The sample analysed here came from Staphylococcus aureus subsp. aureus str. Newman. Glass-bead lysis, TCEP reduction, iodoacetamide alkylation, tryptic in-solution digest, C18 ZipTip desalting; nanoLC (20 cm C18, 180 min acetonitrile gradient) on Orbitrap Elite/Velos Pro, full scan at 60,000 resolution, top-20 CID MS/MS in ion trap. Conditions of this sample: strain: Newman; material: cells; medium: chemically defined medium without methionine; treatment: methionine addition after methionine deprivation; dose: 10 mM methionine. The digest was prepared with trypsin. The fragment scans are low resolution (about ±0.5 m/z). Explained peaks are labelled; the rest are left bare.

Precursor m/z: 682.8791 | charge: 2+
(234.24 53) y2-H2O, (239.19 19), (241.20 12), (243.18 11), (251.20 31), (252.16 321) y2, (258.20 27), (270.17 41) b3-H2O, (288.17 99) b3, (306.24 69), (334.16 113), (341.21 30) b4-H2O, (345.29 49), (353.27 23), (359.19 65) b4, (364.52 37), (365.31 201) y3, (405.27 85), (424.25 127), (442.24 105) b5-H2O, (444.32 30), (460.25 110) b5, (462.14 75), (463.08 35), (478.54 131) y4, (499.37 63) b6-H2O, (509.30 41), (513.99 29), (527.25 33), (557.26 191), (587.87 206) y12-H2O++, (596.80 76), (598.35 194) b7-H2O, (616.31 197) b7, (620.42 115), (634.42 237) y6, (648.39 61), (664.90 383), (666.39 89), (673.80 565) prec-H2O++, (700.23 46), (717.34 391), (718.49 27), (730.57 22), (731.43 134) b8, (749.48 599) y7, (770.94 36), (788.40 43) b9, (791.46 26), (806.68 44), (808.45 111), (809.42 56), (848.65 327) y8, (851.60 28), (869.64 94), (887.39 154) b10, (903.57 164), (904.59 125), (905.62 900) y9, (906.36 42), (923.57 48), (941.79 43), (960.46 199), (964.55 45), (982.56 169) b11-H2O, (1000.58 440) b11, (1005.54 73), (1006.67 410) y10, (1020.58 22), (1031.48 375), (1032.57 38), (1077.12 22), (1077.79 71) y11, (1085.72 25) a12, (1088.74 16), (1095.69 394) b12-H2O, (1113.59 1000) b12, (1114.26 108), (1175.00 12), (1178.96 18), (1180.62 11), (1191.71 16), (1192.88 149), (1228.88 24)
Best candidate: TADATGVDGVIIPK(+8.01) (99%)
Modifications: a heavy SILAC label on K14
Precursor mass error: -0.1 ppm
Matched intensity: 63%
Bonds covered: 10 of 13
Protein: Putative TrmH family tRNA/rRNA methyltransferase (NWMN_0494, Q9AGT0)
Protein positions: 115-128
Protein's organism: Staphylococcus aureus
Order not fixed by the main ion series: T1-D3, P13-K14